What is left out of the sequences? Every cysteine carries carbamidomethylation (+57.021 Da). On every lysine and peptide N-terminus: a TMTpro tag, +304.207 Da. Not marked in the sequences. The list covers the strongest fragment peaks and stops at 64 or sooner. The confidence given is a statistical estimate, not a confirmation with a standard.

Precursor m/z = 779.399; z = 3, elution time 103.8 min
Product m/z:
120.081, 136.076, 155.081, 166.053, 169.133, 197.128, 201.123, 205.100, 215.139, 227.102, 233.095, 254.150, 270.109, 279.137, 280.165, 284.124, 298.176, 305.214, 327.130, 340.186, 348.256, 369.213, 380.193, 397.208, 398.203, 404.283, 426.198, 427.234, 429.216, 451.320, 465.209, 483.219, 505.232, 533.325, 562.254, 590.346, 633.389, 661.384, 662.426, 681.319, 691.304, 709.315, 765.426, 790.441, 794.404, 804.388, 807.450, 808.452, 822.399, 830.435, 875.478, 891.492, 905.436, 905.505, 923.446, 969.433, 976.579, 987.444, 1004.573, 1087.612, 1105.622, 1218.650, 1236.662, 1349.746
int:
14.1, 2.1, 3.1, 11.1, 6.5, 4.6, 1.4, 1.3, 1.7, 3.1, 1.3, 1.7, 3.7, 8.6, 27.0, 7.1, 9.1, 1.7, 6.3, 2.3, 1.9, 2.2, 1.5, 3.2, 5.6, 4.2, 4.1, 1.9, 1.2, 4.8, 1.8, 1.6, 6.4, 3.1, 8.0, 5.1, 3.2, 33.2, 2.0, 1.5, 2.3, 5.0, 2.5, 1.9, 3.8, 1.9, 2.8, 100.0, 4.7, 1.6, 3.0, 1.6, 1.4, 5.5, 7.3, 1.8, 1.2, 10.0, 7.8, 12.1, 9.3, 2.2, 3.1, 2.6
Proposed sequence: VEGAFPVTMLPGDGVGPELM[+15.9949] (confident)
Chemical formula: C98[13C]7H167N21[15N]2O32S2 | Intensity explained: 86% | Organism: Rattus norvegicus | Precursor neutral mass: 2335.175 Da | Residues the ladder does not order: P11-V15, P17-E18
Fragment assignments: 120.081 (immonium F) | 155.081 (internal PG) | 166.053 (y1) | 169.133 (internal PV-CO) | 197.128 (internal PV) | 201.123 (internal VT) | 205.100 (internal TM-CO) | 215.139 (y2-CH4SO) | 227.102 (internal PE) | 233.095 (internal TM) | 254.150 (internal VGP) | 270.109 (internal PGD) | 279.137 (y2) | 280.165 (internal PVT-H2O) | 284.124 (internal GPE) | 298.176 (internal PVT) | 305.214 (tag ion) | 327.130 (internal PGDG) | 340.186 (internal PEL) | 397.208 (internal GPEL) | 404.283 (b1) | 426.198 (internal PGDGV) | 429.216 (internal PVTM) | 483.219 (internal PGDGVG) | 505.232 (y4) | 533.325 (b2) | 562.254 (y5) | 590.346 (b3) | 633.389 (a4) | 661.384 (b4) | 790.441 (b5-H2O) | 808.452 (b5) | 905.505 (b6) | 923.446 (y10-CH4SO) | 969.433 (y10-H2O) | 976.579 (a7) | 987.444 (y10) | 1004.573 (b7) | 1087.612 (b8-H2O) | 1105.622 (b8) | 1218.650 (b9-H2O) | 1236.662 (b9) | 1349.746 (b10)

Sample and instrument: This one is from Rattus norvegicus. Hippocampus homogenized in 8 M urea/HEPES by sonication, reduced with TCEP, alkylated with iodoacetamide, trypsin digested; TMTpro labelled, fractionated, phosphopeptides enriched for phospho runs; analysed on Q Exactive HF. Recorded for this sample: material: hippocampus; time: aged (70 weeks old at start); tmt mix: ethanol gavage and water gavage rats; fraction: 23. The protease here was trypsin. MS/MS acquired on Q Exactive HF.